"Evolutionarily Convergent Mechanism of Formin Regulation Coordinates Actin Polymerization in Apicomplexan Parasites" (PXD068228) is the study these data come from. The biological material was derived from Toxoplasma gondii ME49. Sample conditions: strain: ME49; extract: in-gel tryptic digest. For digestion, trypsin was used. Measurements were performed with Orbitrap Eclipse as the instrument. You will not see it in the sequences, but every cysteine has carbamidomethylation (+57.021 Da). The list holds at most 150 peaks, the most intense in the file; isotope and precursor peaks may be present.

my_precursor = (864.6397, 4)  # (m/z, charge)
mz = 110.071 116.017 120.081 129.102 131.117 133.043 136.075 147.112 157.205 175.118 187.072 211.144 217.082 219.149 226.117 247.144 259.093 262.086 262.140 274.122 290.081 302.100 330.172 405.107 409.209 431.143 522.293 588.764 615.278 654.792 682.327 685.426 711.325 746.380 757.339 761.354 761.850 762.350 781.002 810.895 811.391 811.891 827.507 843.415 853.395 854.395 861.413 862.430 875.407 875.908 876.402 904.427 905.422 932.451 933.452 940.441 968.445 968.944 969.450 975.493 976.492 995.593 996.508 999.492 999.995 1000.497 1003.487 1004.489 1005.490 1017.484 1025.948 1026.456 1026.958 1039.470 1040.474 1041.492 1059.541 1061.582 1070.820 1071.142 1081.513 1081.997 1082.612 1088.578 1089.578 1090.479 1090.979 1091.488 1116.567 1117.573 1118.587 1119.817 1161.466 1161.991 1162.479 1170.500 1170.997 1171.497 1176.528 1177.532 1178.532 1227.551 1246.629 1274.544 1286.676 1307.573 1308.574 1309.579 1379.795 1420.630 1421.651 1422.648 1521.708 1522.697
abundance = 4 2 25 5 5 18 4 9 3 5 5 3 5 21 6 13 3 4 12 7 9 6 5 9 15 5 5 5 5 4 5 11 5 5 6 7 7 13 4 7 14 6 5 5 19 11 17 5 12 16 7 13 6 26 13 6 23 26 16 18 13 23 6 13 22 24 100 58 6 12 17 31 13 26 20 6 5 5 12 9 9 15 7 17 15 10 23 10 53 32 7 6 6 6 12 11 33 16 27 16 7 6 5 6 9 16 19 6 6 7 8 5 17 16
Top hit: VFIDRDDAALCEDGEEVTLMHWGNCIFDK
Chance of being right: 99%
Modified residues: only the fixed ones
Calculated monoisotopic mass: 3454.5268 Da
Explained intensity: 69%
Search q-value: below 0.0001
From protein: glutamate--tRNA ligase (TGME49_263870, S8F214)
Organism: Toxoplasma gondii
Order not fixed by the main ion series: V1-F2, I3-D6, G14-E15, T18-L19, G23-N24
Matched peaks: 110.071 imm(H) | 120.081 imm(F) | 129.102 y1-H2O | 133.043 imm(C(cam)) | 147.112 y1 | 187.072 internal-DA | 219.149 a2 | 247.144 b2 | 259.093 internal-EE | 262.086 internal-CE-CO | 262.140 y2 | 274.122 internal-LC | 290.081 internal-CE | 302.100 internal-DDA | 405.107 internal-CED | 409.209 y3 | 431.143 internal-EDGE | 522.293 y4 | 588.764 y9(2+) | 682.327 y5 | 746.380 b6 | 761.354 y12(2+) | 761.850 y12(2+) M+1 | 762.350 y12(2+) M+2 | 810.895 y13(2+) | 843.415 b7-H2O | 853.395 y7 | 854.395 y7 M+1 | 861.413 b7 | 875.407 y14(2+) | 875.908 y14(2+) M+1 | 932.451 b8 | 933.452 b8 M+1 | 968.445 y16(2+) | 968.944 y16(2+) M+1 | 969.450 y16(2+) M+2 | 975.493 a9 | 976.492 a9 M+1 | 1003.487 b9 | 1004.489 b9 M+1 | 1005.490 b9 M+2 | 1025.948 y17(2+) | 1026.456 y17(2+) M+1 | 1026.958 y17(2+) M+2 | 1039.470 y8 | 1040.474 y8 M+1 | 1088.578 a10 | 1089.578 a10 M+1 | 1090.479 y18(2+) | 1090.979 y18(2+) M+1 | 1091.488 y18(2+) M+2 | 1116.567 b10 | 1117.573 b10 M+1 | 1161.991 y19-NH3(2+) | 1170.500 y19(2+) | 1176.528 y9 | 1177.532 y9 M+1 | 1178.532 y9 M+2 | 1307.573 y10 | 1308.574 y10 M+1 | 1309.579 y10 M+2 | 1521.708 y12